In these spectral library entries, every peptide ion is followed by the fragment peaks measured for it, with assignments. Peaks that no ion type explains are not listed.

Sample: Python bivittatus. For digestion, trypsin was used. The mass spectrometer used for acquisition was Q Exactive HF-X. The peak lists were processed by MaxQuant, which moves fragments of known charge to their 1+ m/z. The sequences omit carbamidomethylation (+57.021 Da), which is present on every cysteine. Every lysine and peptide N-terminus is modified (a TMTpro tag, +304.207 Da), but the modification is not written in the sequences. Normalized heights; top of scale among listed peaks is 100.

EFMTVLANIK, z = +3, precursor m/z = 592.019
mass:120.081 ab:4.8 id:F immonium
mass:157.133 ab:2.9 id:internal LA-CO
mass:185.128 ab:3.3 id:internal LA
mass:185.165 ab:1.9 id:internal VL-CO
mass:186.087 ab:5.0 id:internal AN
mass:213.160 ab:2.5 id:internal VL
mass:299.172 ab:4.5 id:internal LAN
mass:305.214 ab:8.2 id:cleaved tag
mass:434.258 ab:14.3 id:b1
mass:451.320 ab:91.7 id:y1
mass:553.331 ab:1.7 id:a2
mass:564.404 ab:22.5 id:y2
mass:581.325 ab:26.5 id:b2
mass:661.420 ab:9.4 id:y3-NH3
mass:678.447 ab:26.4 id:y3
mass:684.369 ab:2.3 id:a3
mass:712.365 ab:32.6 id:b3
mass:732.457 ab:14.8 id:y4-NH3
mass:749.484 ab:18.7 id:y4
mass:785.417 ab:3.0 id:a4
mass:795.403 ab:100.0 id:b4-H2O
mass:813.413 ab:80.4 id:b4
mass:845.540 ab:4.7 id:y5-NH3
mass:862.565 ab:4.6 id:y5
mass:884.486 ab:6.9 id:a5
mass:894.471 ab:41.7 id:b5-H2O
mass:912.481 ab:56.8 id:b5
mass:1025.566 ab:7.7 id:b6
mass:1096.607 ab:3.3 id:b7
mass:1210.643 ab:2.6 id:b8
Estimated confidence: 0.99